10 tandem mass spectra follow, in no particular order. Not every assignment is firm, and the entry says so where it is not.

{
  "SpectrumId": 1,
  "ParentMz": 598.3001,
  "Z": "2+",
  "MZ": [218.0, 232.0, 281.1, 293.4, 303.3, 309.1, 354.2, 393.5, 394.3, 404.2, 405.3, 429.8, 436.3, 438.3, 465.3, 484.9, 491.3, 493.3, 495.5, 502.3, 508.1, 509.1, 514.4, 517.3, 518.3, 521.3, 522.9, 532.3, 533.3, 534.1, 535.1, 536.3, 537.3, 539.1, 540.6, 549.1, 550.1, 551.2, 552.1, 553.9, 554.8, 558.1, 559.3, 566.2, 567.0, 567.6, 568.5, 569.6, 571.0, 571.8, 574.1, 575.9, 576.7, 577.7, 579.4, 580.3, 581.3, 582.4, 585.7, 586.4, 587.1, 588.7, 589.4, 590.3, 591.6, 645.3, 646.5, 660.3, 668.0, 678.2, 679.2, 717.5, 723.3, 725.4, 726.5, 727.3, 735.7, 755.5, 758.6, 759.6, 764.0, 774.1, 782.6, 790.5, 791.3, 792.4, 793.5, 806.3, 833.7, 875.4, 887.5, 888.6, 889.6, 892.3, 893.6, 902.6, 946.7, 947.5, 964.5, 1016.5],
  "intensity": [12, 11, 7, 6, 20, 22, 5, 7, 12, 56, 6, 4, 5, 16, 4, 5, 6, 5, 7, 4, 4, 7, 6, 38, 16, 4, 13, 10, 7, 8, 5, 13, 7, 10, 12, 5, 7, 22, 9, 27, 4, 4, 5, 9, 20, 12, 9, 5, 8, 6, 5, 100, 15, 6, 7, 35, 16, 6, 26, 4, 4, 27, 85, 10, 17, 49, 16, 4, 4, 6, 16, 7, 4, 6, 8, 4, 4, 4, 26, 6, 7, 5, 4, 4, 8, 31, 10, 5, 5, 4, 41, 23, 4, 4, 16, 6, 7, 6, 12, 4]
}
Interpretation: S[+79.9663]LIDGILTNK[+42.0106] - firm, 99%
Molecular formula: C49H87N12O20P
Calculated monoisotopic mass: 1194.5897 Da
Explained intensity: 26%
Bonds covered: 7 of 9
Residues whose order the peaks leave open: S1-L2, N9-K10
Peak annotations: b2 = 281.1, y2 = 303.3, b3 = 394.3, y3 = 404.2, y3 iso1 = 405.3, b4 = 509.1, y4 = 517.3, y4 iso1 = 518.3, b5 = 566.2, prec-H2O 2+ = 589.4, b6 = 679.2, b7 = 792.4, b7 iso1 = 793.5, b8-H2O = 875.4, b8 = 893.6

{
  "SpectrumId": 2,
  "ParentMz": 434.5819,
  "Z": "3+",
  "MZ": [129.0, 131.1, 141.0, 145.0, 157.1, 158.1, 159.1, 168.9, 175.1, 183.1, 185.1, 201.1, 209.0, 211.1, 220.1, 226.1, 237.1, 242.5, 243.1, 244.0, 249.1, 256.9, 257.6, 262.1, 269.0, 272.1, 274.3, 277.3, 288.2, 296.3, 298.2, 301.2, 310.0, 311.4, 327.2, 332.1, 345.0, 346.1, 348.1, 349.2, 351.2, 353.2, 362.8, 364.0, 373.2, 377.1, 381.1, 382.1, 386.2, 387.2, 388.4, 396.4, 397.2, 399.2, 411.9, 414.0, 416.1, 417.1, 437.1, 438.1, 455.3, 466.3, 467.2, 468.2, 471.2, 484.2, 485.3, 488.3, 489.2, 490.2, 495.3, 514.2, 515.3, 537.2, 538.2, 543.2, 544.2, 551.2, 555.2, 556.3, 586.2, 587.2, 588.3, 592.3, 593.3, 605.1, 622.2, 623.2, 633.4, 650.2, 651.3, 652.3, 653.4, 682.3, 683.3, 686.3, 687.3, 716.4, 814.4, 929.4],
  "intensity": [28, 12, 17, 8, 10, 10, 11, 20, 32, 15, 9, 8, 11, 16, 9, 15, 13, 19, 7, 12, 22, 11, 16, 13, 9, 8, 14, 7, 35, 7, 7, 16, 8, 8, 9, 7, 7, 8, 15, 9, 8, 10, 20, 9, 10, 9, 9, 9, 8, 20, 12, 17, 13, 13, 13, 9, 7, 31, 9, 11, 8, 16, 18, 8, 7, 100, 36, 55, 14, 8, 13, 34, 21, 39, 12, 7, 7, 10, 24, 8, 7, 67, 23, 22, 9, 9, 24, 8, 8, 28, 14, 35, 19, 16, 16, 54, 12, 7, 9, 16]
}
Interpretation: unidentified

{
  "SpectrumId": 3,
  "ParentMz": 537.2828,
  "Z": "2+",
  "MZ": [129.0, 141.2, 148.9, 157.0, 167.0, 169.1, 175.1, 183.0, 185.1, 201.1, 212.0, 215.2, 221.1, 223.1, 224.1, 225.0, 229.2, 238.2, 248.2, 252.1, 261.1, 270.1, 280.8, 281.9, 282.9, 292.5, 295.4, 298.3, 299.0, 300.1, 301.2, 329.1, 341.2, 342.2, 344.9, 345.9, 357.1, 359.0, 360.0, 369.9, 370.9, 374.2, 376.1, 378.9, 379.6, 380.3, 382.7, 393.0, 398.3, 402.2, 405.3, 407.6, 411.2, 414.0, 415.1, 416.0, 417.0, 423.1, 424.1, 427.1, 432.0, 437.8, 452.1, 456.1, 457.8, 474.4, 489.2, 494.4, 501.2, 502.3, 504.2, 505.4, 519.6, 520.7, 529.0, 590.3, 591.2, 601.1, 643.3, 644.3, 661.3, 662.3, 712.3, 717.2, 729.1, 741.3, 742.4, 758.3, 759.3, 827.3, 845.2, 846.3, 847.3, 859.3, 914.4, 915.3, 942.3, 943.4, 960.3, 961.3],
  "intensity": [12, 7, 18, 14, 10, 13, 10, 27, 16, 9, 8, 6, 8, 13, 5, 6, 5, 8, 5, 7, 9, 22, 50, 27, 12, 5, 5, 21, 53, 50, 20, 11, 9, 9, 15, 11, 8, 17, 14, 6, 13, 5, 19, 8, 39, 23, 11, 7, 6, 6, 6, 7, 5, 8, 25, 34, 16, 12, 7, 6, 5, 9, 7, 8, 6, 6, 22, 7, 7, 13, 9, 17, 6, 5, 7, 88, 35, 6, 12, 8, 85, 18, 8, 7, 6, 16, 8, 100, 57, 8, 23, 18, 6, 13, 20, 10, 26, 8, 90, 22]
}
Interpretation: no confident match

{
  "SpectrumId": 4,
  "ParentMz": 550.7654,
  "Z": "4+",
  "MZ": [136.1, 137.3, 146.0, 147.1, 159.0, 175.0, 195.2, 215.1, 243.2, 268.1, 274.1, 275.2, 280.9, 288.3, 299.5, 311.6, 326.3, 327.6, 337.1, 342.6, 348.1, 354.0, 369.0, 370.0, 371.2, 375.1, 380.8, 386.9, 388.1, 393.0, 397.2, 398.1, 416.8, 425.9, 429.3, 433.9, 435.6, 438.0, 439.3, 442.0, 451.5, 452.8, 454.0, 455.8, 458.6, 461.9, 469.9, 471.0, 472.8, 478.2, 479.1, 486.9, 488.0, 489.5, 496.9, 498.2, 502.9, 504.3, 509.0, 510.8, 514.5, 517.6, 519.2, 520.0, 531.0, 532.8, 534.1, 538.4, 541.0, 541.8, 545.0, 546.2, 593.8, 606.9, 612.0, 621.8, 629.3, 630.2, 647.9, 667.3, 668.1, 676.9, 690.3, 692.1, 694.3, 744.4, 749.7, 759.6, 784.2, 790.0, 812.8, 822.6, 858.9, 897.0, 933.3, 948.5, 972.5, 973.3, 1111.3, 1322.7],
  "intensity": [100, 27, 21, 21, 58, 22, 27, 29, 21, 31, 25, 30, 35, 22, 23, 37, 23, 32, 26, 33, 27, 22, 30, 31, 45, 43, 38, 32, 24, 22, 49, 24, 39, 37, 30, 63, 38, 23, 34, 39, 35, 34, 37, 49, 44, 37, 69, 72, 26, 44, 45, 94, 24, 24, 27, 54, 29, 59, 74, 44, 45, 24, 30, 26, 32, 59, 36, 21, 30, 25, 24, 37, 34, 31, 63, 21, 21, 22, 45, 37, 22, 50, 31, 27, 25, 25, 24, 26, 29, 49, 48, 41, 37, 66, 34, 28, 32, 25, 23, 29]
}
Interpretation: no confident match

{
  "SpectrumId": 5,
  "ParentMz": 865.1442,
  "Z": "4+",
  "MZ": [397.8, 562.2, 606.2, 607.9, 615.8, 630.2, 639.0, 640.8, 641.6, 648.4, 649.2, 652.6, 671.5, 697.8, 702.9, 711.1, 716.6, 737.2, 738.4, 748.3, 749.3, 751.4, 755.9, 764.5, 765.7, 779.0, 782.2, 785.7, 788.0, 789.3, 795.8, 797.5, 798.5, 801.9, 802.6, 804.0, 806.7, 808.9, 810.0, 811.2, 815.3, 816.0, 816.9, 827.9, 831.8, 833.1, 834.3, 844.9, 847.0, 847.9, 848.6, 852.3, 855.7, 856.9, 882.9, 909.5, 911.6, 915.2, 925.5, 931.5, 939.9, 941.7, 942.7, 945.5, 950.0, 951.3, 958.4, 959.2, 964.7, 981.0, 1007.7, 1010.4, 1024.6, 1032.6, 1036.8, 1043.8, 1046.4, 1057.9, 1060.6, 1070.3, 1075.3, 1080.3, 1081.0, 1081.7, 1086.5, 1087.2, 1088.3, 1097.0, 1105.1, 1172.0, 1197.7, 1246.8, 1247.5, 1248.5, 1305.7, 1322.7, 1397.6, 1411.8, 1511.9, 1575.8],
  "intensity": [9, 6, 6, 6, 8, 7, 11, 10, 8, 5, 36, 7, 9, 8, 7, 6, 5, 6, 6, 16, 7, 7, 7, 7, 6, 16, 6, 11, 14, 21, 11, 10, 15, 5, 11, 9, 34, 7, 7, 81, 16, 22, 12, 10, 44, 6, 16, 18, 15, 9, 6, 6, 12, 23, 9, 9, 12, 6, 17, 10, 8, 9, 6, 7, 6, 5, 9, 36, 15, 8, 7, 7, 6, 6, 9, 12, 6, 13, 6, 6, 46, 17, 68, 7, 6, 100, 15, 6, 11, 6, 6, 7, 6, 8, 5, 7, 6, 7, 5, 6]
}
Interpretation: no peptide assigned

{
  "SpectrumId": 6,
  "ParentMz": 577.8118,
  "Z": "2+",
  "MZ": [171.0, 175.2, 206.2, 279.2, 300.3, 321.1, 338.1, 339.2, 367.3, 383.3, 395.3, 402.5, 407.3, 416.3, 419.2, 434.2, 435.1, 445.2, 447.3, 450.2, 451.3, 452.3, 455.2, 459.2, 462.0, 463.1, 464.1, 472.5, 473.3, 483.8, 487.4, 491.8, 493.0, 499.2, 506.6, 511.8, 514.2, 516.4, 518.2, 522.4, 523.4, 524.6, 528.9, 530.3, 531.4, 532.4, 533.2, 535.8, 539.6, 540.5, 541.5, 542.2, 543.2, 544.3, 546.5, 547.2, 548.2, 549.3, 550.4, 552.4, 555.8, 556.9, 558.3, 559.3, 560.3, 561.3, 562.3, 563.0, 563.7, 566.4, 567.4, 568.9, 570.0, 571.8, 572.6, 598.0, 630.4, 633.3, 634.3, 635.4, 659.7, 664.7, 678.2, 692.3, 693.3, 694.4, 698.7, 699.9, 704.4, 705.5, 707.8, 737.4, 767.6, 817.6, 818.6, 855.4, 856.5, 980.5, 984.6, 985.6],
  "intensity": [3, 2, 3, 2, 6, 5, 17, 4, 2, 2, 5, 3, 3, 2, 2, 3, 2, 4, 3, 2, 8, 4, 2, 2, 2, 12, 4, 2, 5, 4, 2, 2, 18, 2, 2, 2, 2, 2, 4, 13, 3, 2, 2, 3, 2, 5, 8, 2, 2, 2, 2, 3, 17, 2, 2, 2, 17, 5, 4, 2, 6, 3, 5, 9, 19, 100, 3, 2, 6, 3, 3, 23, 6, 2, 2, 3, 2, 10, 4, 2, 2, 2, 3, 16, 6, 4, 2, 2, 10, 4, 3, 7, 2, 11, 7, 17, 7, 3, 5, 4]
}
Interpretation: K[+42.0106]ESK[+42.0106]FIYR - tentative, 55% or [+42.0106]-KESK[+42.0106]FIYR - tentative, 45%
Same sequence; the site is what is uncertain.
Peak annotations (top candidate): y1 = 175.2, y2-NH3 = 321.1, y2 = 338.1, y3-NH3 = 434.2, y3 = 451.3, y7 2+ = 493.0, prec-H2O 2+ = 568.9, b5 = 704.4, b5 iso1 = 705.5, b6 = 817.6, b6 iso1 = 818.6, y6 = 855.4, y6 iso1 = 856.5, b7 = 980.5, y7 = 984.6

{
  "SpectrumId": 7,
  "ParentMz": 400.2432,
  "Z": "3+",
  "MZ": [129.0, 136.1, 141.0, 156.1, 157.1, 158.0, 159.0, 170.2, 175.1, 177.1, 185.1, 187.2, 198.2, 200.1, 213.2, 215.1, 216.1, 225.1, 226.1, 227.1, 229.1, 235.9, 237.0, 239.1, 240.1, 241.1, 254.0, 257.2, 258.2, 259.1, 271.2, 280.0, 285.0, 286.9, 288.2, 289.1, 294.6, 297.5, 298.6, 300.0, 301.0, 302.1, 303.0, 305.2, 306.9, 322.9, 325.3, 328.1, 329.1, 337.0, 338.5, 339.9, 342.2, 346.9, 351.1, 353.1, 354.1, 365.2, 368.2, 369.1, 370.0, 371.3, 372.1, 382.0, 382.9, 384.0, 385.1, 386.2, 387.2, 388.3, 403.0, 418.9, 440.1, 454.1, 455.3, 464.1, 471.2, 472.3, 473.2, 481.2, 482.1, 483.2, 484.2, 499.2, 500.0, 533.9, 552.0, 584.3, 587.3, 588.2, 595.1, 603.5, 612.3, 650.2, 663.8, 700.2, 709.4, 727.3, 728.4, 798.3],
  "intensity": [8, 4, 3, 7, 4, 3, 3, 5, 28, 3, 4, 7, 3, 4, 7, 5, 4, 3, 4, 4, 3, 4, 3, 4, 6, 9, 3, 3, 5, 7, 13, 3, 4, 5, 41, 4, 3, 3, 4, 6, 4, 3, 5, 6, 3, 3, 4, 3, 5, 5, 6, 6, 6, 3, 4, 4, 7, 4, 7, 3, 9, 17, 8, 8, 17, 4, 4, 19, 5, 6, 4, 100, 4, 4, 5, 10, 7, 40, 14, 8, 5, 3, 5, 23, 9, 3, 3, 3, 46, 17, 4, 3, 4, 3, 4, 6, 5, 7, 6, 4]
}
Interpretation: unassigned

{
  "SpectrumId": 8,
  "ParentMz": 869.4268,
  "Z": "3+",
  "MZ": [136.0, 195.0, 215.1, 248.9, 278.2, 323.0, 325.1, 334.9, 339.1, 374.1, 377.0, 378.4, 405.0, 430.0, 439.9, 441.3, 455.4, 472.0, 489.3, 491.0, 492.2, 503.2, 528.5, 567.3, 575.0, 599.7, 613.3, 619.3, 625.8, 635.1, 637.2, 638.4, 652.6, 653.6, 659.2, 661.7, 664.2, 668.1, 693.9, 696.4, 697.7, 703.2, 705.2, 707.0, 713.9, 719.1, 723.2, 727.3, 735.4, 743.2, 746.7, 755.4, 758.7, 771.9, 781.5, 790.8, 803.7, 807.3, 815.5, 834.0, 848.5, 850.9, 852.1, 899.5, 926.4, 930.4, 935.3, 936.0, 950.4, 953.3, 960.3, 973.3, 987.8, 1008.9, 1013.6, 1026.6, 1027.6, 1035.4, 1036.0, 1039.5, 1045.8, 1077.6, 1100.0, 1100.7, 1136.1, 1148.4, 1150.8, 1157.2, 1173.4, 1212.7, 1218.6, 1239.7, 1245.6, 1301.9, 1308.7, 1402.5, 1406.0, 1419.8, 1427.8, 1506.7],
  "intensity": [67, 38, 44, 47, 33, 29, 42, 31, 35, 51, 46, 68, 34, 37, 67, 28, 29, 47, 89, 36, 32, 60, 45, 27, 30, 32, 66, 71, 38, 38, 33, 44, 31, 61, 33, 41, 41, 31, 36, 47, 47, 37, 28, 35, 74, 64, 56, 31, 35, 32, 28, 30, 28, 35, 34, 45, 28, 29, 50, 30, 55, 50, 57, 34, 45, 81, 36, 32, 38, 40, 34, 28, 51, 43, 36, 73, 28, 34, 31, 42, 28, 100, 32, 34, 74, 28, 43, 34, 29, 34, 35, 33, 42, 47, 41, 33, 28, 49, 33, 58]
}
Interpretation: TLYLVM[+15.9949]EYASGGEVFDYLVAHGR - firm, 99%
Molecular formula: C119H176N28O36S
Calculated monoisotopic mass: 2605.2523 Da
Explained intensity: 16%
Bonds covered: 9 of 22
Residues whose order the peaks leave open: T1-L2, Y3-V5, M6-A9, E13-V14, L18-R23
Peak annotations: imm(Y) = 136.0, b2 = 215.1, y14 3+ = 503.2, y6 = 652.6, y11 2+ = 653.6, y7 = 815.5, y8 = 930.4, y18 2+ = 1008.9, y9 = 1077.6, b9 = 1100.7, y13 = 1419.8, y14 = 1506.7

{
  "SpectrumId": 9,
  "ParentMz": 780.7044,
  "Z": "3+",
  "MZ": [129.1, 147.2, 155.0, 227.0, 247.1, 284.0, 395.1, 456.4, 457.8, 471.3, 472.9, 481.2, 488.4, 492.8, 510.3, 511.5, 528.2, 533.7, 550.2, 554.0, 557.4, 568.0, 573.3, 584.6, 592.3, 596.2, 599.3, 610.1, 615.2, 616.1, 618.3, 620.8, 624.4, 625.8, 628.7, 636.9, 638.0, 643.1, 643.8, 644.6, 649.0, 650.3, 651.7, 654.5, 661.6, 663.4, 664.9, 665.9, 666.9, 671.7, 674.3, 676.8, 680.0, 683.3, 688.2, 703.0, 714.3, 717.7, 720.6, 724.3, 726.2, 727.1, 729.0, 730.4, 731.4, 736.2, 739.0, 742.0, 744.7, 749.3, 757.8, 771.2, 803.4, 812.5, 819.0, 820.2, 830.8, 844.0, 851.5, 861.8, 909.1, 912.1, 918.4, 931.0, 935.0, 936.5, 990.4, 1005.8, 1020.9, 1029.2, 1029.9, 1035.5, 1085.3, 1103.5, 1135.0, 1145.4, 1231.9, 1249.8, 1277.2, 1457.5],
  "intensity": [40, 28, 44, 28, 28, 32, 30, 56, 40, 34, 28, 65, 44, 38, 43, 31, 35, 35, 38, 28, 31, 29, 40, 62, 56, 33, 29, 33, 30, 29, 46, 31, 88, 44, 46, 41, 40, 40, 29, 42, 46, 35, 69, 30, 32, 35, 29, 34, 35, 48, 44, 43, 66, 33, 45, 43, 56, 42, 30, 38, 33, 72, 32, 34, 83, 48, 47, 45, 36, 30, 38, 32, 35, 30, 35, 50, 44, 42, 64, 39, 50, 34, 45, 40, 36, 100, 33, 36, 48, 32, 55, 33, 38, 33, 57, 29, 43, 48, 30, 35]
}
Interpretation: no confident match

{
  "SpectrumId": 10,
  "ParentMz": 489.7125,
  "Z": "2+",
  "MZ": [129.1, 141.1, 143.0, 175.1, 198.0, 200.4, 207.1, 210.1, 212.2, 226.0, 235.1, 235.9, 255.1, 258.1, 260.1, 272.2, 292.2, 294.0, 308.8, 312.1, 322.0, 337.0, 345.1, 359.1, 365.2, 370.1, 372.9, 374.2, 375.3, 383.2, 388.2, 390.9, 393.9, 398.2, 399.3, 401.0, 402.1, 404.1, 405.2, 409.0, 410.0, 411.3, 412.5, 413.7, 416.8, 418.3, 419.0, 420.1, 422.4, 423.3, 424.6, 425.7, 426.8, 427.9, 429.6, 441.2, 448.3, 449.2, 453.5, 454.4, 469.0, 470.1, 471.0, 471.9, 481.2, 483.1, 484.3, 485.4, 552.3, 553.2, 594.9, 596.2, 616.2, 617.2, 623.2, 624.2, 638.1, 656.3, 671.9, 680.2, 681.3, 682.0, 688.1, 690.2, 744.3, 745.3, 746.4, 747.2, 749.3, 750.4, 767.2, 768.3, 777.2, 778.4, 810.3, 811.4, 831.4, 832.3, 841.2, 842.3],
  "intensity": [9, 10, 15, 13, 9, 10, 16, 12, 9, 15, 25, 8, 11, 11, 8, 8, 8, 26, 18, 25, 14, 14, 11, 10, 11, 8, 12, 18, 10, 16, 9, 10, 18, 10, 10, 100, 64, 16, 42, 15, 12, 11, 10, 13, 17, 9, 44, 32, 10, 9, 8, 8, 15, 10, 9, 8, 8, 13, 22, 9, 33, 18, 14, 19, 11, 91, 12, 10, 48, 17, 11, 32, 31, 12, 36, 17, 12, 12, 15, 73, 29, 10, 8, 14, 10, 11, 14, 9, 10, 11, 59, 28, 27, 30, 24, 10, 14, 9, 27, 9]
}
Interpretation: no confident match

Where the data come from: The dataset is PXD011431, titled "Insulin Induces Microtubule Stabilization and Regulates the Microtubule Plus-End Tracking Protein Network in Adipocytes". Species listed for the study: Rattus norvegicus and Mus musculus. Immunoprecipitation, SDS-PAGE with Coomassie stain; interactome lanes cut into seven slices or single protein bands excised; in-gel trypsin digestion, C18 desalting; LC-MS/MS on Orbitrap Elite and Orbitrap Fusion Lumos. MS2 resolution: low (0.5 m/z tolerance).